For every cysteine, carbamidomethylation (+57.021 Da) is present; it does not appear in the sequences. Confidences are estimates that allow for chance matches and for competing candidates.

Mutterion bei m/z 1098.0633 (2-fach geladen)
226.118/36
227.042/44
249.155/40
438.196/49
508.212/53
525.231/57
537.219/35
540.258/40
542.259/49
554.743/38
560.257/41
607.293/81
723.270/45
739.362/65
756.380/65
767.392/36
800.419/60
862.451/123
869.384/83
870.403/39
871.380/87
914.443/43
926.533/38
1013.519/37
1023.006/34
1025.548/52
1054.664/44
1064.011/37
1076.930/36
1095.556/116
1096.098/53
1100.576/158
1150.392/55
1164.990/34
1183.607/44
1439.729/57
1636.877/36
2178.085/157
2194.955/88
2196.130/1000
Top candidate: IGNTSSPVGTVSLIDFSSNTAK (90%)
Modifications: none
Calculated monoisotopic mass: 2194.1117 Da
Protein: Calcium-binding and spermatid-specific protein 1 (Cabs1, Q8C633)
Interpreted peaks: 1100.576 is b12 | 1095.556 is y10 | 869.384 is y8 | 607.293 is y6 | 739.362 is b8-NH3 | 756.380 is b8 | 1439.729 is y14 | 542.259 is b6-H2O | 914.443 is b10 | 560.257 is b6 | 1013.519 is b11

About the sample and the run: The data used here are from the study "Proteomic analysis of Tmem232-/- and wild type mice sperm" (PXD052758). Taxon: Mus musculus. Sample conditions: material: sperm from caudal epididymis; time: 8 weeks old; multiplexed genotypes: Tmem232 knockout and wild type. Proteins were proteolysed with trypsin. The instrument used was timsTOF Pro. Fragment peaks have been charge-reduced to 1+ wherever their charge could be determined.